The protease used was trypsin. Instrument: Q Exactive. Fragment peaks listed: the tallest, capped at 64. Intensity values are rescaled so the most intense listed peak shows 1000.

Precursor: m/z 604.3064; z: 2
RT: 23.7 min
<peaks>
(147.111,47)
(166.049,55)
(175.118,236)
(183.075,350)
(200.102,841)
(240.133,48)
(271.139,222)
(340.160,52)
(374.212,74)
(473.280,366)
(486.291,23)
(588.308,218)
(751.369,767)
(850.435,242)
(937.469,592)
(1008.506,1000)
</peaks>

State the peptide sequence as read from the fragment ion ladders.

The neutral mass of the precursor (m/z 604.3064, 2+) is 1206.598 Da.

y-ion ladder, read starting at the C-terminus, from H2O plus a proton (19.018):
y1 175.118: +156.100 = R
y3 374.212: +199.094 = a gap, perhaps A + Q
y4 473.280: +99.068 = V
y5 588.308: +115.028 = D
y6 751.369: +163.061 = Y
y7 850.435: +99.066 = V
y8 937.469: +87.034 = S
y9 1008.506: +71.037 = A
Gap between the last y ion and the whole peptide (MH+): 199.10 = a gap, perhaps A + Q

b fragments, read from the N-terminus, starting with one proton (1.007):
b2 200.102: +199.095 = a gap, perhaps A + Q
b3 271.139: +71.037 = A

Combined: <gap 199.095>ASVYDV<gap 199.094>R. These steps give only the mass of each gap.

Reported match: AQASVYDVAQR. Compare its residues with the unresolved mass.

199.095 Da is AQ, whose residues add up to 199.096.
199.094 Da is AQ, whose residues add up to 199.096.
Calculated mass 1206.599 Da; observed 1206.598 Da.

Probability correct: 99%
Matched peaks:
175.118,y_1
374.212,y_3
473.280,y_4
588.308,y_5
751.369,y_6
850.435,y_7
937.469,y_8
1008.506,y_9
200.102,b_2
271.139,b_3
183.075,b_2-NH3
340.160,b_4-H2O